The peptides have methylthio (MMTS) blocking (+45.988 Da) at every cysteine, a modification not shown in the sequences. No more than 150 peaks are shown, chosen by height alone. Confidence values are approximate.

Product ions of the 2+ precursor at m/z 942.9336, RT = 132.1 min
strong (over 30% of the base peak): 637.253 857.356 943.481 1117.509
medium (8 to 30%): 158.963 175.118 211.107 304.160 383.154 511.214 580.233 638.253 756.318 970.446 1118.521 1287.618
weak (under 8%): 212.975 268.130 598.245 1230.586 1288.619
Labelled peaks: y9 at 1117.509 | y7 at 857.356 | b7-H2O at 637.253 | y9 isotope at 1118.521 | b5 at 511.214 | y2 at 304.160 | b4 at 383.154 | y11 at 1287.618 | y6 at 756.318 | y1 at 175.118 | y8 at 970.446 | b7-H2O isotope at 638.253 | b2 at 211.107 | b6-H2O at 580.233 | b6 at 598.245 | b3 at 268.130 | y11 isotope at 1288.619 | y10 at 1230.586
Assignment: IN(-17.03)GDQSGIFITSYSDER
Confidence: 75%

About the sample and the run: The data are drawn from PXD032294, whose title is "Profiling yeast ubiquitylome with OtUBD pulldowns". Sample from Saccharomyces cerevisiae. Enzyme: trypsin. The data come from Q Exactive.